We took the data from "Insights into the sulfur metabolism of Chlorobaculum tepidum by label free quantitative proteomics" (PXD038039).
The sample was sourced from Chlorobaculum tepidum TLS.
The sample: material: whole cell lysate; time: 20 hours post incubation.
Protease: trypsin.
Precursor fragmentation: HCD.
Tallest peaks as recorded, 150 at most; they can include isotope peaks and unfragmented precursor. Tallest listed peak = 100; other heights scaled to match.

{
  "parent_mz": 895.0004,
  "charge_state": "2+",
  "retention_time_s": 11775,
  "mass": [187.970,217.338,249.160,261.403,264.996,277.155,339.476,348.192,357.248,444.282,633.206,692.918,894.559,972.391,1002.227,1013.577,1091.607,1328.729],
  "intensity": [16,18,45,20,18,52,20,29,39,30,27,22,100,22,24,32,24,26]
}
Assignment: LYALDTVIDDLLSPLK (confidence 0.90)
Elemental formula: C83H137N17O26
Share of listed intensity explained: 45%
Cleavages seen: 6 of 15
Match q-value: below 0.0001
Taxon: Chlorobaculum tepidum
Stretches of unproven order: L1-Y2, D5-V7, I8-L12, P14-K16
Annotated peaks: 249.160 a2, 277.155 b2, 348.192 b3, 357.248 y3, 444.282 y4, 1013.577 y9, 1328.729 y12